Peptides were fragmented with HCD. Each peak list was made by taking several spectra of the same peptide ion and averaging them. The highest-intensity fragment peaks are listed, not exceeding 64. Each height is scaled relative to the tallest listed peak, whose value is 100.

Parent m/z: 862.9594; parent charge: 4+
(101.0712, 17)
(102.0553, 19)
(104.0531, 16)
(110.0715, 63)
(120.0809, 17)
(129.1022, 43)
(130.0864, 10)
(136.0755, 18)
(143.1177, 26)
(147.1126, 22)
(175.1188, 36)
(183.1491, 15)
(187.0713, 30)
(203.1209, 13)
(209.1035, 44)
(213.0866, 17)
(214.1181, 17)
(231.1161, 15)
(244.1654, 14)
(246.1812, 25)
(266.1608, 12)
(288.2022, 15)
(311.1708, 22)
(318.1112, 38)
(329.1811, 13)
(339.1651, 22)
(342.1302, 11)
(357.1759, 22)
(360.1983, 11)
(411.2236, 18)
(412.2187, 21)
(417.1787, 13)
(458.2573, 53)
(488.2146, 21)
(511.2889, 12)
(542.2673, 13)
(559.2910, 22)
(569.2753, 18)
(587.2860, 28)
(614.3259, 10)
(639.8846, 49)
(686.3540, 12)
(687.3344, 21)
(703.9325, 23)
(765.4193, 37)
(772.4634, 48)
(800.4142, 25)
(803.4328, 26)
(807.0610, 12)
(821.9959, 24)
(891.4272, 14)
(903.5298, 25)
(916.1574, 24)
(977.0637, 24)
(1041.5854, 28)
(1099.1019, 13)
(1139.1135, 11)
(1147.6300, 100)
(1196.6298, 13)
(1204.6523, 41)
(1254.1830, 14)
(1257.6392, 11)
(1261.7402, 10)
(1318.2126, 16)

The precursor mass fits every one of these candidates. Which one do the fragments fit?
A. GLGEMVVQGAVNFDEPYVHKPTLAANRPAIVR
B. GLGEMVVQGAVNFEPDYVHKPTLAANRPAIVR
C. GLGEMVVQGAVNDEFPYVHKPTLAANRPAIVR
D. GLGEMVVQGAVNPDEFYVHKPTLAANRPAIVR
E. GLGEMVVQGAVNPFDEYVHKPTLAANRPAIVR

D.

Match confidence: very high
Annotation:
mz,ion
175.1188,y1
639.8846,y12^2
703.9325,y13^2
772.4634,y14^2
821.9959,y15^2
903.5298,y16^2
977.0637,y17^2
1041.5854,y18^2
1099.1019,y19^2
1147.6300,y20^2
765.4193,y20^3
1204.6523,y21^2
803.4328,y21^3
1254.1830,y22^2
1318.2126,y24^2
357.1759,b4
488.2146,b5
587.2860,b6
686.3540,b7
1261.7402,y12-17
1139.1135,y20-17^2
339.1651,b4-18
569.2753,b6-18
143.1177,a2
329.1811,a4
559.2910,a6
187.0713,internal GE
203.1209,internal MV-28
213.0866,internal PD
214.1181,internal VN
231.1161,internal MV
266.1608,internal HK
311.1708,internal VNP
318.1112,internal GEM
342.1302,internal PDE
417.1787,internal GEMV
101.0712,imm. Q
102.0553,imm. E
104.0531,imm. M
110.0715,imm. H
120.0809,imm. F
136.0755,imm. Y